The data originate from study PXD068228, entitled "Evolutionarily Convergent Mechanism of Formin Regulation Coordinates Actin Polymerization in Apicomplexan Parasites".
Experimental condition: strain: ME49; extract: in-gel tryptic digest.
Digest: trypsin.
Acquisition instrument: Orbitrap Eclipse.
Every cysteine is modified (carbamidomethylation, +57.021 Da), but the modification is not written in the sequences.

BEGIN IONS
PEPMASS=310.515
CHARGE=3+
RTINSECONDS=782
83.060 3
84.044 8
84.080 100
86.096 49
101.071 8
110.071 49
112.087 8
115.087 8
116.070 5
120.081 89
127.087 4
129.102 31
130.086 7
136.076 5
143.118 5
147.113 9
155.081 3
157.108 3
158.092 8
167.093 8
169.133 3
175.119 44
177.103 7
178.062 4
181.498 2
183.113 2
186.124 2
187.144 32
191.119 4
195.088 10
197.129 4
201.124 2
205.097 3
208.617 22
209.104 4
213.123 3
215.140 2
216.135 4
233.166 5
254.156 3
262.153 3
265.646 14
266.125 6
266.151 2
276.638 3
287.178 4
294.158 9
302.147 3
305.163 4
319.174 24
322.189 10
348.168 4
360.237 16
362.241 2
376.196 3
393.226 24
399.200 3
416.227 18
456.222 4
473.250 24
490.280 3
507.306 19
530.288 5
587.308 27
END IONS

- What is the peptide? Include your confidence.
  KTLGHAFR (prob. 99%)

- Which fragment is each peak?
  84.080: K-NH3 immonium, 86.096: L/I immonium, 110.071: H immonium, 112.087: R-NH3 immonium, 120.081: F immonium, 157.108: y1-H2O, 158.092: y1-NH3, 167.093: GH-CO internal, 175.119: y1, 187.144: TL-CO internal, 195.088: GH internal, 197.129: TL-H2O internal, 209.104: HA internal, 213.123: b2-NH3, 215.140: TL internal, 265.646: y4++, 266.125: GHA internal, 294.158: y5++, 305.163: y2-NH3, 322.189: y2, 376.196: y3-NH3, 393.226: y3, 530.288: y4, 587.308: y5

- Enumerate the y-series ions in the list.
  y1, y2, y3, y4 and y5.